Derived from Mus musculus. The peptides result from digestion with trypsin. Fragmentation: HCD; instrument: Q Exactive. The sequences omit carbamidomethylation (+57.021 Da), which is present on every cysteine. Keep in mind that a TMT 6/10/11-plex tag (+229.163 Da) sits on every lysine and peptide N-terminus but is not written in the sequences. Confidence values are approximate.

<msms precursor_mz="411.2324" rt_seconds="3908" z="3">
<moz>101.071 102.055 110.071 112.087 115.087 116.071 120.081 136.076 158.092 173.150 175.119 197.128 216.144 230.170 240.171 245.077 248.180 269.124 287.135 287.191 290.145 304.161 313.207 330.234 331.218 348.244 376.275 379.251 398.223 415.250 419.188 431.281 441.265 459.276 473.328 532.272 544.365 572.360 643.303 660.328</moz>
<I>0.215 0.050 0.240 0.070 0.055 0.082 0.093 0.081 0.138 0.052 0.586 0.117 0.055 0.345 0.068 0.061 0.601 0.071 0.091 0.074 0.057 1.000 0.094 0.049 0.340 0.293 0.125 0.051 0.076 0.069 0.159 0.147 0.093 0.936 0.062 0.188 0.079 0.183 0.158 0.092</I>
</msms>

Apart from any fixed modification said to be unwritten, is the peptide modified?
No reportable modification.

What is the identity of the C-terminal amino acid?
Arginine, written R.

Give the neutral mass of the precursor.
1230.675 Da, found by subtracting 1.00728 from the m/z and multiplying the difference by 3.

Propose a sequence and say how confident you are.
TQLQLDER (99%)

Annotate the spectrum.
mz,ion
101.071,Q immonium
102.055,E immonium
112.087,R-NH3 immonium
158.092,y1-NH3
175.119,y1
230.170,intact tag
245.077,internal DE
287.135,y2-NH3
304.161,y2
331.218,b1
419.188,y3
431.281,a2
441.265,b2-H2O
459.276,b2
532.272,y4
544.365,a3
572.360,b3
643.303,y5-NH3
660.328,y5